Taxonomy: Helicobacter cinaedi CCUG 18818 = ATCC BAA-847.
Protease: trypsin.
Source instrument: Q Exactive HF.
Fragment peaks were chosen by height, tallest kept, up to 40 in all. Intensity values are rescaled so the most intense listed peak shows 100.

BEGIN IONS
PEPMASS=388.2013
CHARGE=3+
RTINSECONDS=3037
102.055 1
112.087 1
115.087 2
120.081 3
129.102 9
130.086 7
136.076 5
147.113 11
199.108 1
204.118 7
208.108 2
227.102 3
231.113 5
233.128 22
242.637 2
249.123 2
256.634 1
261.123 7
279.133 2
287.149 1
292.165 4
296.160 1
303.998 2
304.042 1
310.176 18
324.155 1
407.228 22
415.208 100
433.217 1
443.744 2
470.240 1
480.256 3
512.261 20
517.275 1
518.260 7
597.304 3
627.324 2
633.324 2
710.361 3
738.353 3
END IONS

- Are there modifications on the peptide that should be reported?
  Nope.

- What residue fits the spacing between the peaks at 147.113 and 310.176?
  Here the gap is 163.063, a match for tyrosine (Y) with its residue mass of 163.063.

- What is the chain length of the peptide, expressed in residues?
  9 residues in total.

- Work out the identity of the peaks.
  a1 102.055
immonium R-NH3 112.087
immonium F 120.081
y1-H2O 129.102
y1-NH3 130.086
immonium Y 136.076
y1 147.113
int PE-CO 199.108
y3²⁺ 204.118
b3-H2O²⁺ 208.108
int PE 227.102
int PY-CO 233.128
a2 249.123
b4-H2O²⁺ 256.634
int PY 261.123
y2-H2O 292.165
y2 310.176
int PPE 324.155
y3 407.228
b3-H2O 415.208
b3 433.217
y7²⁺ 443.744
int RPPE 480.256
b4-H2O 512.261
y8²⁺ 517.275
y4-H2O 518.260
b5 627.324
y5 633.324
b6-H2O 738.353

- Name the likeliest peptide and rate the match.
  EFRPPEPYK (confident)

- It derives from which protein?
  Large ribosomal subunit protein uL6 (rplF, A0AAI8MLN1), residues 149 to 157.